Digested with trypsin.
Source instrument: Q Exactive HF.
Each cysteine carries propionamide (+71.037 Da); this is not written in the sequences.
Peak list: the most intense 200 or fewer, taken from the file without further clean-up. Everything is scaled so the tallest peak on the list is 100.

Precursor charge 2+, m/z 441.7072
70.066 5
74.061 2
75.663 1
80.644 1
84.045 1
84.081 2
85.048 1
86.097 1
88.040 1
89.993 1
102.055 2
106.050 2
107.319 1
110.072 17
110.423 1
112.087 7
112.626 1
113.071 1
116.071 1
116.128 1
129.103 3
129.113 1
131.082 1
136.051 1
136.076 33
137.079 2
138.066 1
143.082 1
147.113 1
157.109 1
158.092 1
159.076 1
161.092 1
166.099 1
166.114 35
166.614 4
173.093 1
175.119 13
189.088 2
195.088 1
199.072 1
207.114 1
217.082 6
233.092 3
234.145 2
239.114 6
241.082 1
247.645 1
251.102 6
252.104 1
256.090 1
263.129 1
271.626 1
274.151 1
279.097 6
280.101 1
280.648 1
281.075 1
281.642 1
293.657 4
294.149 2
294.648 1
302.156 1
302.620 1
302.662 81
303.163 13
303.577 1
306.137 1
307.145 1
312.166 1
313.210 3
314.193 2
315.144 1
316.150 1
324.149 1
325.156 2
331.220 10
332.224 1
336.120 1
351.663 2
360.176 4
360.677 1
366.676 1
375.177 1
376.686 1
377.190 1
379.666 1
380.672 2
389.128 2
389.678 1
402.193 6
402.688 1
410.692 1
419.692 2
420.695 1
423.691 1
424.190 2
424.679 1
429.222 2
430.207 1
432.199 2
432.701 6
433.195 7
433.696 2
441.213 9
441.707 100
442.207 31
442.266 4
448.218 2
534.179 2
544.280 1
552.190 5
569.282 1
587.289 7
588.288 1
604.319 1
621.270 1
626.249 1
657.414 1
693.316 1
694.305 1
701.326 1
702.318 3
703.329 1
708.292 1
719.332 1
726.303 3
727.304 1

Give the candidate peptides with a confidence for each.
  YDGTDRR, probability 95%

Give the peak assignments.
74.06 = immonium T, 88.04 = immonium D, 112.09 = immonium R-NH3, 129.11 = immonium R, 131.08 = int. GT-CO, 136.08 = immonium Y, 137.08 = immonium Y+i, 157.11 = y1-H2O, 158.09 = y1-NH3, 159.08 = int. GT, 175.12 = y1, 189.09 = int. TD-CO, 199.07 = int. TD-H2O, 217.08 = int. TD, 251.10 = a2, 252.10 = a2+i, 274.15 = y4²⁺, 279.10 = b2, 280.10 = b2+i, 293.66 = y5-H2O²⁺, 294.15 = y5-NH3²⁺, 294.65 = y5-NH3²⁺+i, 302.66 = y5²⁺, 303.16 = y5²⁺+i, 313.21 = y2-H2O, 314.19 = y2-NH3, 331.22 = y2, 332.22 = y2+i, 336.12 = b3, 351.66 = y6-NH3²⁺, 360.18 = y6²⁺, 360.68 = y6²⁺+i, 389.13 = int. DGTD, 429.22 = y3-NH3, 430.21 = int. GTDR, 432.70 = parent-H2O²⁺, 433.20 = parent-NH3²⁺, 433.70 = parent-NH3²⁺+i, 441.71 = parent²⁺, 442.21 = parent²⁺+i, 534.18 = b5-H2O, 552.19 = b5, 587.29 = y5-NH3, 588.29 = y5-NH3+i, 604.32 = y5, 701.33 = y6-H2O, 702.32 = y6-NH3, 708.29 = b6

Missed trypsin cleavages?
1 left uncut: after R6.

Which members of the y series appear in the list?
y1, y2, y4, y5 and y6.